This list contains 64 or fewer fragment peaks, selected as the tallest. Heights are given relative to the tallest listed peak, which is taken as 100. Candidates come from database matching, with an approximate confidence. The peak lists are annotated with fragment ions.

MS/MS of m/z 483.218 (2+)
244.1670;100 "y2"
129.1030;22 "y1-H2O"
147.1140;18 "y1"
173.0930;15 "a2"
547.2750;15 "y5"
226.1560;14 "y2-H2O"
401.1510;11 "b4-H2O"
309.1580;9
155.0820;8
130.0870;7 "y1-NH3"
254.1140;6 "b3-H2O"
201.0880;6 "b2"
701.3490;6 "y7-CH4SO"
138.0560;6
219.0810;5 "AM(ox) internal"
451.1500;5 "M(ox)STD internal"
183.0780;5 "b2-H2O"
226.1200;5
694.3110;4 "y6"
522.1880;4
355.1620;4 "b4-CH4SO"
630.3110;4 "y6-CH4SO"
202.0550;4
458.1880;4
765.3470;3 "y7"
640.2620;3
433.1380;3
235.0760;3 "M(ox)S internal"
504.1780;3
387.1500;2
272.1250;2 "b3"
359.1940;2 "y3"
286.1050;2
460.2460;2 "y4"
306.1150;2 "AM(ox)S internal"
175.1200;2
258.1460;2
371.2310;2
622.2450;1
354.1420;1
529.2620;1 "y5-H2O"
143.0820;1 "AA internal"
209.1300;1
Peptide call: EAAM(ox)STDPK (almost certain, 99%)
Modified residues: oxidation on M4 | Chemical formula: C38H64N10O17S | Share of listed intensity explained: 81% | Bonds covered: 7 of 8 | Order not fixed by the main ion series: E1-A2

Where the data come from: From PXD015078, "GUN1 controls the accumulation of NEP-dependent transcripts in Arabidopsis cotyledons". Sample: Arabidopsis thaliana. Soluble protein extracts from 6-day-old seedlings grown on plates with or without the plastid translation inhibitor lincomycin were analysed by DDA proteomics to find chloroplast transit peptide fragments. Wild type and gun1 mutants were compared; the runs here are wild type (Col-0) only. Sample conditions: strain: Col-0; genotype: wild type; material: seedlings (cotyledons); treatment: lincomycin; time: 6 days after sowing; extract: soluble protein fraction. Cleaved with trypsin. The spectra were recorded on Q Exactive.